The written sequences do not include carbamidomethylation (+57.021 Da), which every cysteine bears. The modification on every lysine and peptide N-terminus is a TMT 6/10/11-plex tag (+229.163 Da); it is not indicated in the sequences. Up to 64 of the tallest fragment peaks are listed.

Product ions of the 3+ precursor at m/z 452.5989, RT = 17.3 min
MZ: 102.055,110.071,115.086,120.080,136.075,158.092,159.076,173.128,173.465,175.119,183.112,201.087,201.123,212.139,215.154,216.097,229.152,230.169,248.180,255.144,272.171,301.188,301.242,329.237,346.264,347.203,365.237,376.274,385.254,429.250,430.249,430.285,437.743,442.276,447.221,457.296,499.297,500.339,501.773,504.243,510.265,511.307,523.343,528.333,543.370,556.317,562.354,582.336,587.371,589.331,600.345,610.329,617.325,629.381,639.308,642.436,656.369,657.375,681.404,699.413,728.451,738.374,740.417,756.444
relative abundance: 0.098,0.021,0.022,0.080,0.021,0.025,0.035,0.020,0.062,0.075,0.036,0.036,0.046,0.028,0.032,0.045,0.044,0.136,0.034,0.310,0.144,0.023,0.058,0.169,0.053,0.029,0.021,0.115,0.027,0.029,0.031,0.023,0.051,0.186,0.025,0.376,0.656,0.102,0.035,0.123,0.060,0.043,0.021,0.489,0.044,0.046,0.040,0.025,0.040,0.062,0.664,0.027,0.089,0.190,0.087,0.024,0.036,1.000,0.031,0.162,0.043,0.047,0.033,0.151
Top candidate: VQAEVTGGLPR, 99%
Modifications: only the fixed ones; Theoretical neutral mass: 1354.7772 Da; Share of listed intensity explained: 78%; Protein's organism: Chaetomium thermophilum; Measured neutral mass: 1354.775 Da
Marked peaks: 175.119 y1 | 272.171 y2 | 385.254 y3 | 442.276 y4 | 499.297 y5 | 600.345 y6 | 699.413 y7 | 329.237 b1 | 457.296 b2 | 528.333 b3 | 657.375 b4 | 756.444 b5 | 158.092 y1-NH3 | 255.144 y2-NH3 | 582.336 y6-H2O | 681.404 y7-H2O | 511.307 b3-NH3 | 301.242 a1 | 500.339 a3 | 629.381 a4 | 728.451 a5 | 159.076 int. TG | 173.128 int. VT-CO | 183.112 int. VT-H2O | 201.087 int. AE | 201.123 int. VT | 216.097 int. TGG | 102.055 Imm-E | 230.169 tag ion

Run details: Source organism: Thermochaetoides thermophila. Protein digestion was performed with trypsin. Spectra were acquired by HCD fragmentation; the instrument was Q Exactive Plus.